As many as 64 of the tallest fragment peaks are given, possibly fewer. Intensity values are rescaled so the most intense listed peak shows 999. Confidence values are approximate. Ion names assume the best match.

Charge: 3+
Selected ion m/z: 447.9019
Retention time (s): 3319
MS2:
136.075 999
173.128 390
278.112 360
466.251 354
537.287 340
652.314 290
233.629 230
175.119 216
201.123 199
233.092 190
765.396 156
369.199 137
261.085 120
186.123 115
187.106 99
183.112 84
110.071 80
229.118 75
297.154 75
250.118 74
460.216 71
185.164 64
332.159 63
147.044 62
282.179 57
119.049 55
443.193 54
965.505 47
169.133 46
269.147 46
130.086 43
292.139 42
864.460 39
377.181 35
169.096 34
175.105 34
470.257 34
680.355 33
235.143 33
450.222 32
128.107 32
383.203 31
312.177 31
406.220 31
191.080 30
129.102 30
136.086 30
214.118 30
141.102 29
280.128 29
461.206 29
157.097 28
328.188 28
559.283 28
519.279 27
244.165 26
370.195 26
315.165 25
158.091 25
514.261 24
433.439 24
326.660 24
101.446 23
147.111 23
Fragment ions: 175.119 (y1 +R); 312.177 (y2 +H); 369.199 (y3 +G); 466.251 (y4 +P); 233.629 (y4(2+)); 537.287 (y5 +A); 269.147 (y5(2+)); 652.314 (y6 +D); 326.660 (y6(2+)); 765.396 (y7 +I); 383.203 (y7(2+)); 864.460 (y8 +V); 965.505 (y9 +T); 278.112 (b2 +YN); 377.181 (b3 +V); 158.091 (y1-NH3); 261.085 (b2-NH3); 460.216 (b4-H2O); 461.206 (b4-NH3); 559.283 (b5-H2O); 250.118 (a2); 141.102 (int(AP-CO)); 169.096 (int(AP)); 173.128 (int(VT-CO)); 183.112 (int(VT-H2O)); 186.123 (int(NV-CO)); 201.123 (int(VT)); 214.118 (int(NV)); 229.118 (int(ID)); 292.139 (int(PGH)); 297.154 (int(NVT-H2O)); 315.165 (int(NVT)); 328.188 (int(VID)); 110.071 (imm(H)); 136.075 (imm(Y))
Candidate sequences:
1. YNVTVIDAPGHR 0.99
PTMs: none
Molecular formula: C59H92N18O18
Calculated mass: 1340.6837 Da
Precursor mass error: +0.1 ppm
Explained intensity: 79%
Cleavages seen: 10 of 11
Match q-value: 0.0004
Stretches of unproven order: Y1-N2

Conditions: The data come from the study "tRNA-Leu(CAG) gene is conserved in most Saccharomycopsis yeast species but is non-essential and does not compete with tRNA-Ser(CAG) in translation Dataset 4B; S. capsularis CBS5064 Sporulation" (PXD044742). Sample source (organism): Saccharomycopsis capsularis. The study asks whether the conserved tRNA-Leu(CAG) gene of Saccharomycopsis yeasts causes CUG codons to be read as leucine as well as serine, particularly in meiosis and sporulation genes. This dataset holds shotgun proteomics of sporulating Saccharomycopsis capsularis strain CBS 5064 cultures, searched for CUG-site amino acid identity. Recorded for this sample: strain: CBS 5064; material: cells; treatment: sporulation conditions; medium: YM agar; time: 24 days at 25 °C. Proteolytic enzyme: trypsin. The instrument was Q Exactive, and the fragmentation method was HCD.